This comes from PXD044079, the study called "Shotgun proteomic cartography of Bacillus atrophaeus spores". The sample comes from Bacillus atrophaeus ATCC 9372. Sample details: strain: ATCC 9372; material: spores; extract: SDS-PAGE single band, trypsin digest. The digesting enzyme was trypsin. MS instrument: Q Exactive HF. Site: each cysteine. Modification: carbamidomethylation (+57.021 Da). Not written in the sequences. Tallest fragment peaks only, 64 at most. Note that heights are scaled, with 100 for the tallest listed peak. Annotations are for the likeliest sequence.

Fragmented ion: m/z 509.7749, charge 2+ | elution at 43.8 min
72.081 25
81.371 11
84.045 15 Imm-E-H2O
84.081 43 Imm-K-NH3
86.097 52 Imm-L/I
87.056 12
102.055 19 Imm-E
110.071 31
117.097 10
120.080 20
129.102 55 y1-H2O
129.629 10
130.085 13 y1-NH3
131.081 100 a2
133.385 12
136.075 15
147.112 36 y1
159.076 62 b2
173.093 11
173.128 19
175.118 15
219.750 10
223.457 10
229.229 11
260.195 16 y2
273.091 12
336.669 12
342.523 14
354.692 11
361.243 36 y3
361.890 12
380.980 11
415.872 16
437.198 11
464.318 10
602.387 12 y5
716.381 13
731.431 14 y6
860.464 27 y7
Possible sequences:
#1 SAEEQITIK (99%)
Modified residues: none
Elemental formula: C43H75N11O17
Precursor mass error: +1.0 ppm
Backbone bonds with an ion: 6 of 8
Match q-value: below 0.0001
Source protein: Iron(III) dicitrate-binding lipoprotein (BATR1942_02775, A0ABN3Z6E4)
Residues: 29-37
Species: Bacillus atrophaeus